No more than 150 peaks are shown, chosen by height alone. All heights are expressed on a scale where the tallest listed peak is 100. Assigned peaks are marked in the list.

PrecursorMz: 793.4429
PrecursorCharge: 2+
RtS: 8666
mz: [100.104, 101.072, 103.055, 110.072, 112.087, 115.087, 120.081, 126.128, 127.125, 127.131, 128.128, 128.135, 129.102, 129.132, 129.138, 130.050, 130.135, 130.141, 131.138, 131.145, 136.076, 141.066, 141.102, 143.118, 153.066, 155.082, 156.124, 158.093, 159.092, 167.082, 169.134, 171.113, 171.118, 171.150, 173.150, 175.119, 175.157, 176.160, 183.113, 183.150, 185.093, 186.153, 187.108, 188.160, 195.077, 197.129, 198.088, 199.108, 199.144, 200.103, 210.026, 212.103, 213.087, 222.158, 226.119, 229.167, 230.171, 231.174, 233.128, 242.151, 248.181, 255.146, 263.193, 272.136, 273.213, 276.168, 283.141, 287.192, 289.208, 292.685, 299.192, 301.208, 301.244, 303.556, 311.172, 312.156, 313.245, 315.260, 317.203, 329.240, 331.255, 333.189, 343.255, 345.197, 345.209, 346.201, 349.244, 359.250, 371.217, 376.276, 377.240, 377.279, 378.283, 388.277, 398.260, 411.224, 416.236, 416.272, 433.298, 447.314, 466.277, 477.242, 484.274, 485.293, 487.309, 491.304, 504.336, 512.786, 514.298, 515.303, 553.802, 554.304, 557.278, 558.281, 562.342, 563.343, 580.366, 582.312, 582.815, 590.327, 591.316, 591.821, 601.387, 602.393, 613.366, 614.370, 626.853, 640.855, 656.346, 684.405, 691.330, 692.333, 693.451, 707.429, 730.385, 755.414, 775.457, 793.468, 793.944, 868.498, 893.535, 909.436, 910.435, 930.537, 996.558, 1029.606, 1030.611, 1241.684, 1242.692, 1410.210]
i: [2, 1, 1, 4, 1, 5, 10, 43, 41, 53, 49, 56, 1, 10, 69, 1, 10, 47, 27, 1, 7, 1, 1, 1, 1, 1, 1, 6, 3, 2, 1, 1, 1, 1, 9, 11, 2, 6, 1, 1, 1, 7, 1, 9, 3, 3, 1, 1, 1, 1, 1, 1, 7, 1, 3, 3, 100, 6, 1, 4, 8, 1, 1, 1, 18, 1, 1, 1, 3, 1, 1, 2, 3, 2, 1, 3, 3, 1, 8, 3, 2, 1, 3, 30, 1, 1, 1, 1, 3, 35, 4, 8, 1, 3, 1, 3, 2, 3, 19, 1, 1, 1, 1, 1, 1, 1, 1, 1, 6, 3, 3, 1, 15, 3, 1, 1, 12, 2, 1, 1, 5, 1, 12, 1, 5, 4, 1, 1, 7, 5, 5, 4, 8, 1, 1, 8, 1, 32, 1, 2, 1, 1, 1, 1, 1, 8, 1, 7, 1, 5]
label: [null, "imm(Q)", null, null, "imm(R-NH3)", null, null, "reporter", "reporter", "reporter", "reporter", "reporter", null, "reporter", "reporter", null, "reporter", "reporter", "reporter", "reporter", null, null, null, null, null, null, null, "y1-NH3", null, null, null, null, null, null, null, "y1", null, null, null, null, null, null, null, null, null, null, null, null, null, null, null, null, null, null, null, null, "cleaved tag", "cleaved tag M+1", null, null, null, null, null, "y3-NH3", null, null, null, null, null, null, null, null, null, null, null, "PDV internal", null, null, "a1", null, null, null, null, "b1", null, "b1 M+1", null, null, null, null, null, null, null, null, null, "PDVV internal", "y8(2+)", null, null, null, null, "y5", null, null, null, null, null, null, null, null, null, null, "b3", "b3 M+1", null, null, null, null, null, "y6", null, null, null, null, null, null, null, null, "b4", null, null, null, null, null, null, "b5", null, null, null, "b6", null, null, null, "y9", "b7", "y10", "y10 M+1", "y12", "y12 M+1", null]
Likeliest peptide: [+229.1629]-DPDVVIQISTGGR (0.99)
Mods: a TMT 6/10/11-plex tag on the N-terminus; Molecular formula: C65[13C]4H117N18[15N]O23; Precursor mass error: +2.4 ppm; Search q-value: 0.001; Organism: Emiliania huxleyi; Measured neutral mass: 1584.871 Da; Order not shown by the fragments: P2-D3, S9-G12

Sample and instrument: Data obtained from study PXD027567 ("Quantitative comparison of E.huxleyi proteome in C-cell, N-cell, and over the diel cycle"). The sample was sourced from Emiliania huxleyi. Proteolytic enzyme: trypsin. The fragmentation method was HCD, and the measurements were made on Q Exactive HF.